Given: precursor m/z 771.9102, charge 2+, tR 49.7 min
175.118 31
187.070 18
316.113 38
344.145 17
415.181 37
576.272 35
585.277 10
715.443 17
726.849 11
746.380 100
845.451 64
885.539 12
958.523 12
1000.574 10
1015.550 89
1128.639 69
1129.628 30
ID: ADEVLGLVGLGSAADR (very high)
Modifications: none; Theoretical neutral mass: 1541.8049 Da; Share of listed intensity explained: 85%; Backbone bonds with an ion: 9 of 15; Precursor neutral mass: 1541.806 Da; Residues whose order the peaks leave open: A1-D2, G9-L10, G11-D15
Assigned peaks:
175.118  y_1
187.070  b_2
316.113  b_3
344.145  int(DEV)
415.181  b_4
576.272  y_6
746.380  y_8
845.451  y_9
958.523  y_10
1015.550  y_11
1128.639  y_12

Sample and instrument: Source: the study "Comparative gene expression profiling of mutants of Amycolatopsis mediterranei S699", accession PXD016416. Species of origin: Amycolatopsis mediterranei S699. Sample conditions: material: cells. Protein cleavage by trypsin. Spectrometer: Q Exactive.